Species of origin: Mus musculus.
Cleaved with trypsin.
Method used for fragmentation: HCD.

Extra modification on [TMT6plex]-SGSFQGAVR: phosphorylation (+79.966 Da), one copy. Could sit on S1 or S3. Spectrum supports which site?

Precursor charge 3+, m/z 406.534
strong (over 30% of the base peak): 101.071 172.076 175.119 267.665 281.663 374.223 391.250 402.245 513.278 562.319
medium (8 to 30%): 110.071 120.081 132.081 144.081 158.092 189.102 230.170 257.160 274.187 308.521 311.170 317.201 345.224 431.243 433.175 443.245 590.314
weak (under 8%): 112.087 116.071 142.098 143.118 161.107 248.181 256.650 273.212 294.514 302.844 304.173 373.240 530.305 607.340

Looking at b1 at 317.201 and b2 at 374.223, the match is with S3, not with S1. Localized to S3: [TMT6plex]-SGS[Phospho]FQGAVR.

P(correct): 99%
Explained peaks:
101.07	imm. Q
112.09	imm. R-NH3
120.08	imm. F
158.09	y1-NH3
175.12	y1
230.17	cleaved tag
257.16	y2-NH3
274.19	y2
317.20	b1
345.22	y3
374.22	b2
402.25	y4
443.25	b3-H3PO4
513.28	y5-NH3
530.31	y5
590.31	b4-H3PO4